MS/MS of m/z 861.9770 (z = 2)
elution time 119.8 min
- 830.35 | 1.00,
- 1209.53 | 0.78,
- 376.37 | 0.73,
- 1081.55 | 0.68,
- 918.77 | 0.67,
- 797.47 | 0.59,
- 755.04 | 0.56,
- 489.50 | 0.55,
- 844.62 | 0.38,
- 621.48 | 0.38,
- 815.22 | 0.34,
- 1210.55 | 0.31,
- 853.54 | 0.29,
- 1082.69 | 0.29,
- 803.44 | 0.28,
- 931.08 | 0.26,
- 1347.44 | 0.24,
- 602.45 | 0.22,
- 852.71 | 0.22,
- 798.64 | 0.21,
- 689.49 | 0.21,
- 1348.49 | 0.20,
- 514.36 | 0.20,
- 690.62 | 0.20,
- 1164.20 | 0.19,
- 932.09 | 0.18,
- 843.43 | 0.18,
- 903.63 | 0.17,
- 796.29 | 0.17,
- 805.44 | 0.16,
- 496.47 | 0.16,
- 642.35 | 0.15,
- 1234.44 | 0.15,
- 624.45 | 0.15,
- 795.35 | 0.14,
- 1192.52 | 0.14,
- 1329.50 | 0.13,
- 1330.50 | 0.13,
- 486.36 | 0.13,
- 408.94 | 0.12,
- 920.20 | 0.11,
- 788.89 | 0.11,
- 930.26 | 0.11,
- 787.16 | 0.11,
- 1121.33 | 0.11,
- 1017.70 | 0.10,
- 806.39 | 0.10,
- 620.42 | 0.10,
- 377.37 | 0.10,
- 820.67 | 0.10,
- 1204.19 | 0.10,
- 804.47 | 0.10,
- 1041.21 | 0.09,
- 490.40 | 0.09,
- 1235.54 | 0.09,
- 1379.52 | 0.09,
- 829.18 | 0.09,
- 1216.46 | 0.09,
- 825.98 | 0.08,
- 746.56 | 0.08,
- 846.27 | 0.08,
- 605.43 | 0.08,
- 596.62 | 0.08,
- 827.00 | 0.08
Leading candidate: TLEGIQYDNSLLK[+229.1629], probability 0.99
Mods: a TMT 6/10/11-plex tag on K13; Error: -0.5 ppm; Share of listed intensity explained: 49%; Backbone bonds with an ion: 9 of 12; Protein: Inhibitor of nuclear factor kappa-B kinase-interacting protein (Ikbip, Q9DBZ1); Position in protein: 321-333; Organism: Mus musculus; Order not shown by the fragments: T1-L2, E3-I5
Ion assignments: 376.37 y1, 377.37 y1 isotope, 486.36 a5, 489.50 y2, 490.40 y2 isotope, 514.36 b5, 596.62 y8-H2O^2+, 602.45 y3, 605.43 y8^2+, 624.45 b6-H2O, 642.35 b6, 689.49 y4, 755.04 y11^2+, 803.44 y5, 804.47 y5 isotope, 805.44 b7, 806.39 b7 isotope, 918.77 y6, 1081.55 y7, 1082.69 y7 isotope, 1121.33 b10, 1209.53 y8, 1210.55 y8 isotope, 1216.46 b11-H2O, 1234.44 b11, 1235.54 b11 isotope

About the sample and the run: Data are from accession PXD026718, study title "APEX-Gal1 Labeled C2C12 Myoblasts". Sample organism: Mus musculus. Experimental condition: strain: C2C12; material: myoblast cells; treatment: APEX-galectin-1 proximity labeling; extract: streptavidin enrichment of biotinylated proteins. Protein digestion was performed with trypsin. Tandem mass spectra were obtained on Orbitrap Fusion by means of CID fragmentation. Fragment masses are of low resolution, good to about 0.5 m/z.